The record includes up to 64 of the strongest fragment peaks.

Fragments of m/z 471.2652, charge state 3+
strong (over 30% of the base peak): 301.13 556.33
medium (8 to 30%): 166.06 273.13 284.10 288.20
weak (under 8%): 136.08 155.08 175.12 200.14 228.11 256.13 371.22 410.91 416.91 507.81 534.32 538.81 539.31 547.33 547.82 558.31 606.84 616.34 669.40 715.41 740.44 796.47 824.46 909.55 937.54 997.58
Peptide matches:
#1 YHPGTVALREIR (high)
Calculated monoisotopic mass: 1410.7732 Da
Precursor mass error: +0.4 ppm
Explained intensity: 79%
Bonds covered: 5 of 11
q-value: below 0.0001
Source protein: Histone H3 (H3f4, A0A8I4SYN6)
Taxon: Mus musculus
Order not shown by the fragments: G4-E10
Fragment assignments: 175.12 [y1]; 288.20 [y2]; 507.81 [y9 2+]; 556.33 [y10 2+]; 371.22 [y10 3+]; 416.91 [y11 3+]; 301.13 [b2]; 669.40 [y5-NH3]; 740.44 [y6-NH3]; 997.58 [y9-NH3]; 547.33 [y10-H2O 2+]; 547.82 [y10-NH3 2+]; 616.34 [y11-NH3 2+]; 273.13 [a2]; 155.08 [int PG]; 256.13 [int PGT]; 539.31 [int PGTVAL]; 136.08 [Y immonium]

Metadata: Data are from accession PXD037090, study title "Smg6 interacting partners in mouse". Taxon: Mus musculus. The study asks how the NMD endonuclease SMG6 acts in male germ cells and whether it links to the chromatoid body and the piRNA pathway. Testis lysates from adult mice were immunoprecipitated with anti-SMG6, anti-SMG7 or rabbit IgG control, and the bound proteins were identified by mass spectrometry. Protease: trypsin. Data were collected with HCD fragmentation on LTQ Orbitrap Elite.